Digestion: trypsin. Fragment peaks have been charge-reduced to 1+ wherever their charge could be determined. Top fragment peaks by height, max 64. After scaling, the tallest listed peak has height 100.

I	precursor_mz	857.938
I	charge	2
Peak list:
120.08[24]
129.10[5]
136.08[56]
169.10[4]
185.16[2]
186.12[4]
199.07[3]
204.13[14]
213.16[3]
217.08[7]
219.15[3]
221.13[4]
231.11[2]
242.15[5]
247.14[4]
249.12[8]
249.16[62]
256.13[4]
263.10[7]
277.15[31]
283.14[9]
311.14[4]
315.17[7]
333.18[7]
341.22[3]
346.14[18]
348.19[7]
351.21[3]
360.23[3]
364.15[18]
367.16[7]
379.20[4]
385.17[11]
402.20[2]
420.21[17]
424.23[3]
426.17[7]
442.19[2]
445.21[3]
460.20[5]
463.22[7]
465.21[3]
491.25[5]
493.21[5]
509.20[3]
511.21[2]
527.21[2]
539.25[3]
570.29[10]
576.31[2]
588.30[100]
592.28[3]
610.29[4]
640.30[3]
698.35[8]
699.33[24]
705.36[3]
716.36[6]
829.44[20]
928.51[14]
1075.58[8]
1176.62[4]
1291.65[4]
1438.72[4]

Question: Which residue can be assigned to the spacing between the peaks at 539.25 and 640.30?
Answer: The residue mass of threonine (T) is 101.05, which matches the gap of 101.05.

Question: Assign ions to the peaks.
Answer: {"204.13": "y2", "333.18": "y3", "420.21": "y4", "491.25": "y5", "588.30": "y6", "716.36": "y7", "829.44": "y8", "928.51": "y9", "1075.58": "y10", "1176.62": "y11", "1291.65": "y12", "1438.72": "y13", "277.15": "b2", "424.23": "b3", "539.25": "b4", "640.30": "b5", "129.10": "y1-H2O", "186.12": "y2-H2O", "315.17": "y3-H2O", "402.20": "y4-H2O", "570.29": "y6-H2O", "698.35": "y7-H2O", "699.33": "y7-NH3", "249.16": "a2", "169.10": "internal PA", "185.16": "internal VL-CO", "199.07": "internal DT-H2O", "213.16": "internal VL", "217.08": "internal DT", "219.15": "internal FV-CO", "221.13": "internal TF-CO", "231.11": "internal TF-H2O", "242.15": "internal LQ", "247.14": "internal FV", "249.12": "internal TF", "256.13": "internal PAS", "263.10": "internal FD", "283.14": "internal YF-CO", "311.14": "internal YF", "341.22": "internal VLQ", "346.14": "internal FDT-H2O", "348.19": "internal TFV", "360.23": "internal FVL", "364.15": "internal FDT", "385.17": "internal PASE", "426.17": "internal YFD", "442.19": "internal PASEG", "463.22": "internal DTFV", "527.21": "internal YFDT", "120.08": "immonium F", "136.08": "immonium Y"}

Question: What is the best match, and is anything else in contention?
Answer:
1. LYFDTFVLQPASEGK - 0.99

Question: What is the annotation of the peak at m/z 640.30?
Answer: The identity of the m/z 640.30 peak is b5: the first 5 residues (LYFDT), charge 1+.

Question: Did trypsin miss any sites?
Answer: Missed cleavages: none.

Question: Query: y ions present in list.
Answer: y2, y3, y4, y5, y6, y7, y8, y9, y10, y11, y12 and y13.